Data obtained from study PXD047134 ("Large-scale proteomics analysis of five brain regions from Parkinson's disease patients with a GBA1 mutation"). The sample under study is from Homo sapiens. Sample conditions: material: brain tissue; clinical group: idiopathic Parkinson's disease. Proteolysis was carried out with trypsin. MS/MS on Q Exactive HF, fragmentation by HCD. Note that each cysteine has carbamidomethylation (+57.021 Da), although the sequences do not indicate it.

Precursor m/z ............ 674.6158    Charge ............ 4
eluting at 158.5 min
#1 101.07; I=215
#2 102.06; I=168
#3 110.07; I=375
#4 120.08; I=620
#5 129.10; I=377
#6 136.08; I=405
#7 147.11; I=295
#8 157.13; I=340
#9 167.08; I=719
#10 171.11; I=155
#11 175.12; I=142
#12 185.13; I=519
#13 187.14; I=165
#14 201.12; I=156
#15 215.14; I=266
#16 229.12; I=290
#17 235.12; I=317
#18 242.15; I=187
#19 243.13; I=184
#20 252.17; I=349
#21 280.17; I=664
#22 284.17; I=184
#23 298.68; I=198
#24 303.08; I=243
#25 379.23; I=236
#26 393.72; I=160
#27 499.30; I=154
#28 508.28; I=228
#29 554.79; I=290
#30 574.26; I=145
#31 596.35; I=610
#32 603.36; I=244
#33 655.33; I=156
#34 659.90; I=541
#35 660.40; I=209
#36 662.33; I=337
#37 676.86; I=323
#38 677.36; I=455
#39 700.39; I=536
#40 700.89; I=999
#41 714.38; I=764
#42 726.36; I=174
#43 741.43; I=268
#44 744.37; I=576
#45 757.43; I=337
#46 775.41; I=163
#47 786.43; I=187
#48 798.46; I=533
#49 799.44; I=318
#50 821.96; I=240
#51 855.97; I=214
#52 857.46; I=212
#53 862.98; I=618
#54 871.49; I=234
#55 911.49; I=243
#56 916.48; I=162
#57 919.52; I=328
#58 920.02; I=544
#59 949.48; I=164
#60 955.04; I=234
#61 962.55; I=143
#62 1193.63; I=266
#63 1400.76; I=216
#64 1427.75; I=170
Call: TSHFTVALQLGIPHSFALISYQHK
Confidence in the match: strong
Modified residues: none | Formula: C126H191N33O33 | Precursor mass error: +2.2 ppm | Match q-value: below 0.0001 | Protein: DnaJ homolog subfamily C member 11 (DNAJC11, Q9NVH1) | Residues: 290-313 | Residues the ladder does not order: T1-T5, V6-A7, G11-I12, P13-H14, S15-L18, S20-Q22
Explained peaks:
immonium Q: 101.07
immonium H: 110.07
immonium F: 120.08
y1-H2O: 129.10
immonium Y: 136.08
y1: 147.11
y2: 284.17
b5: 574.26
b6-H2O: 655.33
y5: 662.33
y12²⁺: 714.38
b7-H2O: 726.36
b7: 744.37
y6: 775.41
b15-H2O²⁺: 786.43
y14²⁺: 799.44
y15²⁺: 855.97
b8: 857.46
y16-NH3²⁺: 911.49
y10: 1193.63
y12: 1427.75